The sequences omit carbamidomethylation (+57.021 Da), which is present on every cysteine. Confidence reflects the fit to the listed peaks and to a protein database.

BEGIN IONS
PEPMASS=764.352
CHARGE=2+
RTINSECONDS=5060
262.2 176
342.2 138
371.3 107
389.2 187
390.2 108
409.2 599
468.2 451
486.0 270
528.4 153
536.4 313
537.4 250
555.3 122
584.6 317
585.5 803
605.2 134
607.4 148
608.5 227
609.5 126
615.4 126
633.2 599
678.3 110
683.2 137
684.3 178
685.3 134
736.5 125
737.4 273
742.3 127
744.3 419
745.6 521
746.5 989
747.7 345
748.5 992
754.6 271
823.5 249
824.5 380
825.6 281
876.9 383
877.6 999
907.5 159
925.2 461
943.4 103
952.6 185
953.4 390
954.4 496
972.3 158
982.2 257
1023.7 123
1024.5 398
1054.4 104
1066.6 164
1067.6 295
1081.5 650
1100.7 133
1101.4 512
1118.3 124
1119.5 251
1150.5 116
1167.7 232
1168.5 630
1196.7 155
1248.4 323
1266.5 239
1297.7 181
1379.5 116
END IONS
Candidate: ETESGFEYGLFDK[Label:13C(6)]
Confidence: secure, 99%
Calculated mass: 1526.6872 Da; Intensity explained: 31%; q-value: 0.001; Protein: Acetyl-CoA carboxylase (ACC1, Q00955); Neutral mass: 1526.689 Da; Residues whose order the peaks leave open: E1-T2, L10-K13
Labelled peaks: 528.4 is y4; 585.5 is y5; 748.5 is y6; 877.6 is y7; 1024.5 is y8; 1081.5 is y9; 1168.5 is y10; 1297.7 is y11; 943.4 is b8; 1150.5 is y10-H2O; 342.2 is b3-H2O; 486.0 is b5-H2O; 633.2 is b6-H2O

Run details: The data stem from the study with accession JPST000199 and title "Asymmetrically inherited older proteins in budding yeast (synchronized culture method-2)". The origin of the sample is Saccharomyces cerevisiae. Recorded for this sample: run type: fraction series; material: daughter cells; time: one synchronized cell cycle from virgin G1 cells; fraction: 2. Digestion enzyme: trypsin. The measurements were made on LTQ Orbitrap. Expect fragment mass errors of up to 0.5 m/z.